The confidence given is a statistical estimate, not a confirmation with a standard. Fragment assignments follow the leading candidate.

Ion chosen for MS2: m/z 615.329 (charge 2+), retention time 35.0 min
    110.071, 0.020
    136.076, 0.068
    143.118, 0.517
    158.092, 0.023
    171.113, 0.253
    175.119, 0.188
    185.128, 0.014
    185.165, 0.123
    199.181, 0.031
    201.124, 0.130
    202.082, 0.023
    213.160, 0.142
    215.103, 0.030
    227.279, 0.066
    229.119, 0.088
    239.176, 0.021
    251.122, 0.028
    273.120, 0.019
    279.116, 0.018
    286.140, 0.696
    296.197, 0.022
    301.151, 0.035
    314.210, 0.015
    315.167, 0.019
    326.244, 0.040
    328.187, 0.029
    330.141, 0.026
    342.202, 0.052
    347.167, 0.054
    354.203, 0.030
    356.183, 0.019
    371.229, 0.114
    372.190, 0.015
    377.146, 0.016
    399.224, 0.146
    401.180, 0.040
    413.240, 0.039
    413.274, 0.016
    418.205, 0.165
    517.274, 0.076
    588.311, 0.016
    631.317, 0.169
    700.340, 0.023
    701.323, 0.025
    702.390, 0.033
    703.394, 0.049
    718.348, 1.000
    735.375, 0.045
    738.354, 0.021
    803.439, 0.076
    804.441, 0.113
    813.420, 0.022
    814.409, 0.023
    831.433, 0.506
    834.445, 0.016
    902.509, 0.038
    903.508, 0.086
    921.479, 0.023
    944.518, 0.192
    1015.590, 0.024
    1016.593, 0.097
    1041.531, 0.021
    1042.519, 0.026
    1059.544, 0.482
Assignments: 175.12 -> y1 +R | 347.17 -> y3 +GD | 418.21 -> y4 +A | 517.27 -> y5 +V | 631.32 -> y6 +N | 718.35 -> y7 +S | 831.43 -> y8 +I | 944.52 -> y9 +L | 1059.54 -> y10 +D | 171.11 -> b2 +AV | 286.14 -> b3 +D | 399.22 -> b4 +L | 158.09 -> y1-NH3 | 273.12 -> y2-NH3 | 330.14 -> y3-NH3 | 401.18 -> y4-NH3 | 700.34 -> y7-H2O | 701.32 -> y7-NH3 | 813.42 -> y8-H2O | 814.41 -> y8-NH3 | 1041.53 -> y10-H2O | 1042.52 -> y10-NH3 | 143.12 -> a2 | 371.23 -> a4 | 201.12 -> internal IS | 202.08 -> internal SN | 215.10 -> internal VD | 229.12 -> internal DL | 296.20 -> internal LIS-H2O | 301.15 -> internal SNV | 314.21 -> internal LIS | 315.17 -> internal ISN | 328.19 -> internal VDL | 342.20 -> internal DLI | 372.19 -> internal SNVA
Sequences that fit:
1. AVDLISNVAGDR	99%
Chemical formula: C51H88N16O19
Calculated mass: 1228.6412 Da
Intensity explained: 80%
Cleavages seen: 9 of 11
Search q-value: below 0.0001
Measured neutral mass: 1228.643 Da
Residues whose order the peaks leave open: A1-V2, G10-D11
Likely co-fragmented peptide: IVIVTSGAIAAGR/2 at m/z 614.38, with 213.16 -> b2 | 326.24 -> b3 | 702.39 -> y8 | 803.44 -> y9 | 902.51 -> y10 | 1015.59 -> y11

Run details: The enzyme used for digestion was trypsin. The method of fragmentation was HCD.